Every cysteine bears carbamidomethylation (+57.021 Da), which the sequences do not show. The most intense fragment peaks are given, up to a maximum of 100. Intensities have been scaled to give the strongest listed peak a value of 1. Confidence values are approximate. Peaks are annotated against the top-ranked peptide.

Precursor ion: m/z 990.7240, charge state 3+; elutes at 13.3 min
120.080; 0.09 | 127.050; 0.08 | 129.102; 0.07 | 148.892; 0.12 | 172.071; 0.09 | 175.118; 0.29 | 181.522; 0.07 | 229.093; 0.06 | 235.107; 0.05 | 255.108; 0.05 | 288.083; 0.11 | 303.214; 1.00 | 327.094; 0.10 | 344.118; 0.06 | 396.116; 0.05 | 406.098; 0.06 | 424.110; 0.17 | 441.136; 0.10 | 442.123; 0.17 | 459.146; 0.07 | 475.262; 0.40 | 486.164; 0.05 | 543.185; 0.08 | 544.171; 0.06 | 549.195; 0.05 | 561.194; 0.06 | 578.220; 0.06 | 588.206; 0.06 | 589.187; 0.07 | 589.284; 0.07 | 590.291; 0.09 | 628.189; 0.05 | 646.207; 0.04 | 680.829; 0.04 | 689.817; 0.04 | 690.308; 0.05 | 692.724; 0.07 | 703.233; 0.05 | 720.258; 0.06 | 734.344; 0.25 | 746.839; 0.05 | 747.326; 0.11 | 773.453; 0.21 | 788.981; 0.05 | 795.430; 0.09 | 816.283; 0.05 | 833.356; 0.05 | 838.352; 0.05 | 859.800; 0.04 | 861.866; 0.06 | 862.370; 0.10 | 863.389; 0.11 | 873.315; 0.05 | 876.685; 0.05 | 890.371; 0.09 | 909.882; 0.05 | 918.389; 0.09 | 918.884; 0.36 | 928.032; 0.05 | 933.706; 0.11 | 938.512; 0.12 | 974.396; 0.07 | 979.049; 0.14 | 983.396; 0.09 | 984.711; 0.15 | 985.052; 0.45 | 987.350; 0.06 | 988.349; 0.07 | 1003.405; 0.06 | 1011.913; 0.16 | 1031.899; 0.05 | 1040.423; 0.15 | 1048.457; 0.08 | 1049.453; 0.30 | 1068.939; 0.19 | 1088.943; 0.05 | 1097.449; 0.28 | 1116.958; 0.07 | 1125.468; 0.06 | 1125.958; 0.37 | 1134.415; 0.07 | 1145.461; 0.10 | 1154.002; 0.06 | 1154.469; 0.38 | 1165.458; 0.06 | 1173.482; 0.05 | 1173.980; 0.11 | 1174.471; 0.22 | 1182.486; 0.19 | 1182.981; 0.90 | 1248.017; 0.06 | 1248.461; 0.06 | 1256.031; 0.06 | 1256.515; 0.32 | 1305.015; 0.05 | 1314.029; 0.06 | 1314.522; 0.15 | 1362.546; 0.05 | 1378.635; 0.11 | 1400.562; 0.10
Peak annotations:
m/z 120.080: Imm-F
m/z 172.071: b2
m/z 175.118: y1
m/z 229.093: b3
m/z 288.083: internal-GDD
m/z 303.214: y2
m/z 327.094: b4-NH3
m/z 344.118: b4
m/z 441.136: b5-H2O
m/z 442.123: b5-NH3
m/z 459.146: b5
m/z 475.262: y4
m/z 588.206: b6-H2O
m/z 589.187: b6-NH3
m/z 589.284: y11^2
m/z 590.291: y5
m/z 646.207: b7-NH3
m/z 689.817: y13^2
m/z 703.233: b8-NH3
m/z 720.258: b8
m/z 734.344: y7
m/z 747.326: y14^2
m/z 816.283: b10-H2O
m/z 833.356: y16^2
m/z 861.866: y17^2
m/z 862.370: y17^2 13C
m/z 863.389: y8
m/z 873.315: b11-H2O
m/z 890.371: y18^2
m/z 909.882: y19-H2O^2
m/z 918.884: y19^2
m/z 933.706: y31^3
m/z 974.396: y20-H2O^2
m/z 983.396: y20^2
m/z 984.711: prec-H2O^3
m/z 985.052: prec-NH3^3
m/z 987.350: b13-H2O
m/z 988.349: b13-NH3
m/z 1003.405: y21-NH3^2
m/z 1011.913: y21^2
m/z 1031.899: y22-NH3^2
m/z 1040.423: y22^2
m/z 1049.453: y10
m/z 1068.939: y23^2
m/z 1088.943: y24-NH3^2
m/z 1097.449: y24^2
m/z 1116.958: y25-H2O^2
m/z 1125.958: y25^2
m/z 1134.415: b14
m/z 1145.461: y26-H2O^2
m/z 1154.469: y26^2
m/z 1173.980: y27-H2O^2
m/z 1174.471: y27-NH3^2
m/z 1182.981: y27^2
m/z 1248.017: y28-NH3^2
m/z 1248.461: b16
m/z 1256.515: y28^2
m/z 1305.015: y29-H2O^2
m/z 1314.029: y29^2
m/z 1314.522: y29^2 13C
m/z 1362.546: y30-H2O^2
m/z 1378.635: y13
Plausible peptides:
  GNGDDFGGGGGGGEGGGGDDSNKGEEGSN(deam)GDKR, near certain, 99%
Modifications: deamidation on N29
Chemical formula: C112H168N40O56
Share of listed intensity explained: 77%
Backbone bonds with an ion: 26 of 32
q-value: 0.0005
From protein: Protein FATTY ACID EXPORT 2, chloroplastic (KIW84_040727, A0A9D5AQ56)

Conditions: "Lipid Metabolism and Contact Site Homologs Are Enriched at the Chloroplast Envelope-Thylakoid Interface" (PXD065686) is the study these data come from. Source species: Lathyrus oleraceus. Pea chloroplasts were lysed, and membranes were separated on discontinuous then continuous sucrose gradients. Fractions were TCA-precipitated, gel-loaded and digested in-gel with trypsin. Peptides were run by nano-LC-MS/MS on a CSH C18 column with an Orbitrap Eclipse and searched with Mascot. The sample: material: chloroplast membrane fraction; extract: sucrose gradient membrane fraction, in-gel tryptic digest. Proteins were subjected to digestion with trypsin. Spectra were acquired on Orbitrap Eclipse.